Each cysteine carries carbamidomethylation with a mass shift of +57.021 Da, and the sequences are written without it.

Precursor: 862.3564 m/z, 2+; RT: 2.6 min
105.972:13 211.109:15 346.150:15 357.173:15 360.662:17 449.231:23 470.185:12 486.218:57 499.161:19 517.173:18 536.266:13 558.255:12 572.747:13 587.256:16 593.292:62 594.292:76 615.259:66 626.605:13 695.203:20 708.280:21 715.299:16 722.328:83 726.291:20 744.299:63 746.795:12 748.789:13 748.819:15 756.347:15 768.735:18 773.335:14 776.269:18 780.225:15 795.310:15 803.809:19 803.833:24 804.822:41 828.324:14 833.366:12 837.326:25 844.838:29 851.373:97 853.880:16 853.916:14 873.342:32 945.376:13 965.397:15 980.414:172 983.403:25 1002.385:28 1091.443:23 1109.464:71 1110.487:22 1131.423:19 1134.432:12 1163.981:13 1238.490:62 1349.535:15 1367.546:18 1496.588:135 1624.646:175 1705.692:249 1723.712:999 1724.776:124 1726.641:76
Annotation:
- 449.231: y4
- 536.266: y5 +S
- 593.292: y6 +G
- 722.328: y7 +E
- 851.373: y8 +E
- 980.414: y9 +E
- 1109.464: y10 +E
- 1238.490: y11 +E
- 1367.546: y12 +E
- 1496.588: y13 +E
- 748.789: y13 2+
- 1624.646: y14 +Q
- 357.173: b3 +VQE
- 486.218: b4 +E
- 615.259: b5 +E
- 744.299: b6 +E
- 873.342: b7 +E
- 1002.385: b8 +E
- 1131.423: b9 +E
- 833.366: y8-H2O
- 1091.443: y10-H2O
- 1349.535: y12-H2O
- 803.833: y14-H2O 2+
- 211.109: b2-NH3
- 726.291: b6-H2O
- 1723.712: precursor
- 517.173: int. EEEE
Suggested sequence: VQEEEEEEEGSNTSK
Match confidence: high
Other candidates: none
Modifications: none; Intensity explained: 68%; Backbone bonds with an ion: 11 of 14; Organism: Mus musculus; Precursor neutral mass: 1722.698 Da; Stretches of unproven order: N12-K15

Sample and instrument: The sample was taken from Mus musculus. Conditions of this sample: material: sperm; genotype: wild type; extract: urea lysate, trypsin digest. Enzyme used for proteolysis: trypsin. The measurements were made on timsTOF Pro.